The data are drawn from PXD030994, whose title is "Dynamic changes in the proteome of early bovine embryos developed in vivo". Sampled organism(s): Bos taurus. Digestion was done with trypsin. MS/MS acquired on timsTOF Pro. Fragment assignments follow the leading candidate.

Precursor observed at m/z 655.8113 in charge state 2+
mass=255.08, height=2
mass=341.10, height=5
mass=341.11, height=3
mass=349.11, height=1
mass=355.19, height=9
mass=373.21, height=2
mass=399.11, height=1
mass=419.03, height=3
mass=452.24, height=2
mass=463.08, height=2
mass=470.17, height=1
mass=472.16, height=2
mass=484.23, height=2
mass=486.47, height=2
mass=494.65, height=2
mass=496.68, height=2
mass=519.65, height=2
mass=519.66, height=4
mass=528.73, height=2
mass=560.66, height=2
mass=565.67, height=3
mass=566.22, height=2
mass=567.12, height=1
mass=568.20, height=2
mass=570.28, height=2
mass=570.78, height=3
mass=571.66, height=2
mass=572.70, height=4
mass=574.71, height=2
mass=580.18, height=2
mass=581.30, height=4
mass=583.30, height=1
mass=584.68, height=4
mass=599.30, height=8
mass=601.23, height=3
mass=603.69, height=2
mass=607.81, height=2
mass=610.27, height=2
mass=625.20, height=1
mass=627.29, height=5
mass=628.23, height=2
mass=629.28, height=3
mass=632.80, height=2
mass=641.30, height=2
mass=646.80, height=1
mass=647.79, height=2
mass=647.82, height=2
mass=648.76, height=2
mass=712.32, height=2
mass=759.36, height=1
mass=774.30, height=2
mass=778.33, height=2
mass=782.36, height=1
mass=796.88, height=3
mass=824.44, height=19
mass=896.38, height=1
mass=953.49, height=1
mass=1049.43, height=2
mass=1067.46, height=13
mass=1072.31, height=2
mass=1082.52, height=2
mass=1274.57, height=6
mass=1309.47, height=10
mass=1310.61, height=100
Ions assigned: 373.21 (y(3) +EPK); 599.30 (y(5) +PE); 824.44 (y(7) +PK); 953.49 (y(8) +E); 1082.52 (y(9) +E); 570.28 (y(10) 2+ +G); 627.29 (y(11) 2+ +N); 712.32 (b(7)); 1067.46 (b(10) +PEE); 355.19 (y(3)-H2O); 484.23 (y(4)-H2O); 581.30 (y(5)-H2O); 341.11 (b(4)-NH3); 566.22 (b(6)-H2O); 1049.43 (b(10)-H2O); 646.80 (precursor-H2O 2+); 1310.61 (precursor); 570.78 (y(10) 2+ isotope)
Top hit: GNGEEPKPEEPK
P(correct): 0.99
Modifications: none
Calculated mass: 1309.6150 Da
Precursor mass error: -5.3 ppm
Share of listed intensity explained: 62%
Bond coverage: 8 of 11
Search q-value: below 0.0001
Protein match: A-kinase anchoring protein 12 (AKAP12, A0A3Q1MSB2)
Protein positions: 634-645